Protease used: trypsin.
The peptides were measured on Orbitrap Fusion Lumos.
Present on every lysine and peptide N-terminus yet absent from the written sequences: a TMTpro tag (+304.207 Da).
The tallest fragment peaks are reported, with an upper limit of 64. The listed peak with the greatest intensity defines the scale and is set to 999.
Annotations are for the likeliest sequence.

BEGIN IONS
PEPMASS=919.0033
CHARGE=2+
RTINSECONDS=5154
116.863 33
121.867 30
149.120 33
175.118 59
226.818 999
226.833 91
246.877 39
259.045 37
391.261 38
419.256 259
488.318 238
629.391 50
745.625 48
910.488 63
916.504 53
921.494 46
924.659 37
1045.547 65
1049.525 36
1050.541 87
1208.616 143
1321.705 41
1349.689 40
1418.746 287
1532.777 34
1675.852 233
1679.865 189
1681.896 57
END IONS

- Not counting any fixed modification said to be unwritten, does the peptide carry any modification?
  No modifications to list.

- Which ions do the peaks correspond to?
  y1 +R = 175.118 | y4 +VTI = 488.318 | y8 = 916.504 | y9 +E = 1045.547 | y10 +Y = 1208.616 | y11 +L = 1321.705 | y12 +P = 1418.746 | b1 +N = 419.256 | b3 +PL = 629.391 | b5 +YE = 921.494 | b6 +E = 1050.541 | b9 +IAD = 1349.689 | b11-NH3 = 1532.777 | a1 = 391.261 | parent-NH3 2+ = 910.488

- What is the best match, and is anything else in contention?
  NPLYEEIADVTIR
Reliability: 99%

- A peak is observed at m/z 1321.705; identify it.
  m/z: 1321.705 | Ion: y11 | Description: the last 11 residues (LYEEIADVTIR), charge 1+

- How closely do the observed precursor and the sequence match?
  The theoretical m/z is 919.0050, which gives an error of -1.8 ppm.

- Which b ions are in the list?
  b1, b3, b5, b6 and b9.